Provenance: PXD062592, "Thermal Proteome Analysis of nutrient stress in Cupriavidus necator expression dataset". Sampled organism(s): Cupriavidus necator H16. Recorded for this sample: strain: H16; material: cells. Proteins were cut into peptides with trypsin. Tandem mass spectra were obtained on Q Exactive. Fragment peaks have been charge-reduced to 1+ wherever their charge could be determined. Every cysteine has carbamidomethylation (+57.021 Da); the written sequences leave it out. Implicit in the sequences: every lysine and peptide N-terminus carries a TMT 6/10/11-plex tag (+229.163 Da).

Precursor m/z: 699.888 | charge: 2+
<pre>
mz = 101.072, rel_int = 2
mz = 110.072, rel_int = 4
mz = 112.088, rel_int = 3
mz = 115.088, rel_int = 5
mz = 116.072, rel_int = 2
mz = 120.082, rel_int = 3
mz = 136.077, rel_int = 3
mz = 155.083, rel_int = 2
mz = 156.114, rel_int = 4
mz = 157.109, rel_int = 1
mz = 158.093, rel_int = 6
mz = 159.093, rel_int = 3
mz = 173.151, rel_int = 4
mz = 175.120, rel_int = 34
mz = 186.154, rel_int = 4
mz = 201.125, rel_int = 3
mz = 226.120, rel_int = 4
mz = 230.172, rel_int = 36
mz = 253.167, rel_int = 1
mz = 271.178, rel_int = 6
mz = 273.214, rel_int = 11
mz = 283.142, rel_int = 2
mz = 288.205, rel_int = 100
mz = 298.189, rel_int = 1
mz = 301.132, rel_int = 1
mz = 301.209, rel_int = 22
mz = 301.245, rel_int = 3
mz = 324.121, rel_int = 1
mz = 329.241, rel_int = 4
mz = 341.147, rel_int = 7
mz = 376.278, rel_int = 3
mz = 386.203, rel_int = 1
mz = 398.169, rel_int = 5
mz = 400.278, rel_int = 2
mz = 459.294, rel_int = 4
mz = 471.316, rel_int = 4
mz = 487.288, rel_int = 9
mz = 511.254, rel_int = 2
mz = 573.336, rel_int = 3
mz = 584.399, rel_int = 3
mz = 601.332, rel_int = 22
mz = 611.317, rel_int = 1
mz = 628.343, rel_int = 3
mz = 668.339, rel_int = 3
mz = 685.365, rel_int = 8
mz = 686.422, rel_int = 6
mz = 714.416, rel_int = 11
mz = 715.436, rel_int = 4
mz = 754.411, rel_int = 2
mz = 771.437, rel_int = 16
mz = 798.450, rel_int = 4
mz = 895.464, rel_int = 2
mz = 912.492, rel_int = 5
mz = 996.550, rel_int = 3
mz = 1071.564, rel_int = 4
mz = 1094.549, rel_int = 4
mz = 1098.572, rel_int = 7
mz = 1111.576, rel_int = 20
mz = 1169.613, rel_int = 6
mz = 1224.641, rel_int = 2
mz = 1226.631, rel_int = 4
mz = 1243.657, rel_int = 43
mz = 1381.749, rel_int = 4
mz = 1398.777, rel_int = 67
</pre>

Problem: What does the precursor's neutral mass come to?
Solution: 1397.761 Da. Working: subtract the proton mass 1.00728 from the m/z, then multiply by 2.

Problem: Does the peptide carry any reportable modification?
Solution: No reportable modification.

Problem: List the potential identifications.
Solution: AWNLGPQDIR (prob. 0.99)

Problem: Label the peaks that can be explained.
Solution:
y1	175.12
y2	288.21
y5	628.34
y6	685.37
y7	798.45
y8	912.49
y9	1098.57
b1	301.21
b2	487.29
b3	601.33
b4	714.42
b5	771.44
b7	996.55
b8	1111.58
y1-18	157.11
y1-17	158.09
y2-17	271.18
y3-17	386.20
y5-17	611.32
y6-17	668.34
y8-17	895.46
b5-17	754.41
b8-17	1094.55
a1	273.21
a2	459.29
a3	573.34
a4	686.42
parent	1398.78
GP internal	155.08
PQ internal	226.12
GPQ internal	283.14
WN internal	301.13
PQD internal	341.15
GPQD internal	398.17
imm. Q	101.07
imm. R-17	112.09
imm. W	159.09
tag ion	230.17

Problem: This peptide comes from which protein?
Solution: CDP-glucose 4,6-dehydratase (rfbG, Q0K7P9), residues 261 to 270.

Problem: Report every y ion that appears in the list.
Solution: y1, y2, y5, y6, y7, y8 and y9.

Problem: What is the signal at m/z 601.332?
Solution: m/z 601.332 = b3; the first 3 residues (AWN), charge 1+.

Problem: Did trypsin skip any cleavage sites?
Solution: None.